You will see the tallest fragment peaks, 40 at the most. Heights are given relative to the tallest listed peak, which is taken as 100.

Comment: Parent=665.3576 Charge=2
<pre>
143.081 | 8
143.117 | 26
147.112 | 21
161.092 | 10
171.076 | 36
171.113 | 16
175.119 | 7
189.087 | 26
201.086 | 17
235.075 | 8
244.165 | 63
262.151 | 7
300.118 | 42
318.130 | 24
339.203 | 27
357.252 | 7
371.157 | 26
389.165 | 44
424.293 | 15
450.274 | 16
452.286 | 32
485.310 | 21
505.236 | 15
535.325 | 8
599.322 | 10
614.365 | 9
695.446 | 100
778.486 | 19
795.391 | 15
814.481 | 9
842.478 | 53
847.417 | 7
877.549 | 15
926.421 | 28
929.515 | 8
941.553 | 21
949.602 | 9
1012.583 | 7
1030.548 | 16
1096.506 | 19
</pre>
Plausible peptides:
* STEAVM[Oxidation]PIGALPK - 99%
Modified residues: oxidation on M6; Formula: C58H100N14O19S; Theoretical neutral mass: 1328.7010 Da; Precursor error: -0.3 ppm; Bond coverage: 9 of 12; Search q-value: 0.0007; From protein: YkuD domain-containing protein (B9G79_01655, A0A1Z3N4G4); Location: 20-32; Protein's organism: Bdellovibrio bacteriovorus; Order not fixed by the main ion series: S1-T2, P7-I8, G9-A10
Peak annotations:
internal AV-CO	143.117
y1	147.112
a2	161.092
b2-H2O	171.076
internal AV	171.113
b2	189.087
internal EA	201.086
y2	244.165
b3-H2O	300.118
b3	318.130
internal PIGA	339.203
y3	357.252
b4-H2O	371.157
b4	389.165
internal PIGAL	452.286
y5	485.310
y7	695.446
y8-CH4SO	778.486
y8	842.478
y9-CH4SO	877.549
y9	941.553
y10	1012.583

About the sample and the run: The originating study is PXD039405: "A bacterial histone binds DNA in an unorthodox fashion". Sample details: organism: Bdellovibrio bacteriovorus; material: cells; extract: whole cell extract; method: Q Exactive, HCD, 120 min gradient. Proteins were digested with trypsin. MS2 fragmentation method: HCD.